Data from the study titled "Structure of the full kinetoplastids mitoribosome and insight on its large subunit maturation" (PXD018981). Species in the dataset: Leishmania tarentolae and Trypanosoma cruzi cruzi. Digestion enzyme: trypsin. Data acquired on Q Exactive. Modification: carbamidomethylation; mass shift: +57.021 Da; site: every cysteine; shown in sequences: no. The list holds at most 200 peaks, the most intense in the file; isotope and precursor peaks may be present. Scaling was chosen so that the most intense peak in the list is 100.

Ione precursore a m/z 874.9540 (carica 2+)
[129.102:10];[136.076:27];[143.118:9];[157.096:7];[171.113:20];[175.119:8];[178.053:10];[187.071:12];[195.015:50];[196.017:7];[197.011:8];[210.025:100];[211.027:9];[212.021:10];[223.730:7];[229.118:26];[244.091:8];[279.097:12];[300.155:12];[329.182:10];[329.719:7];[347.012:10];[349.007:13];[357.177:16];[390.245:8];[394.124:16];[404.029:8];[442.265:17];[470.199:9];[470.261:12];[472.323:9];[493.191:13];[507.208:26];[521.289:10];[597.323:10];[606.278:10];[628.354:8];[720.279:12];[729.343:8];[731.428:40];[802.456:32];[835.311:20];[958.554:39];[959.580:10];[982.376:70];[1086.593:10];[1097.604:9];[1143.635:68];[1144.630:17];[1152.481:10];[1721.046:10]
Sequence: IDYDVGQGVAPLMSRK - 99%
Formula: C76H125N21O24S
Precursor mass error: +0.4 ppm
Intensity explained: 40%
Bond coverage: 9 of 15
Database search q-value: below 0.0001
Source protein: Superoxide dismutase, putative (LtaPh_3027600, A0A640KMR3)
Labelled peaks: 390.245 y3; 521.289 y4; 731.428 y6; 802.456 y7; 958.554 y9; 1086.593 y10; 1143.635 y11; 229.118 b2; 507.208 b4; 606.278 b5; 129.102 y1-H2O; 442.265 y8-H2O²⁺; 394.124 int(DYD); 493.191 int(DYDV); 136.076 imm(Y); 1144.630 y11 13C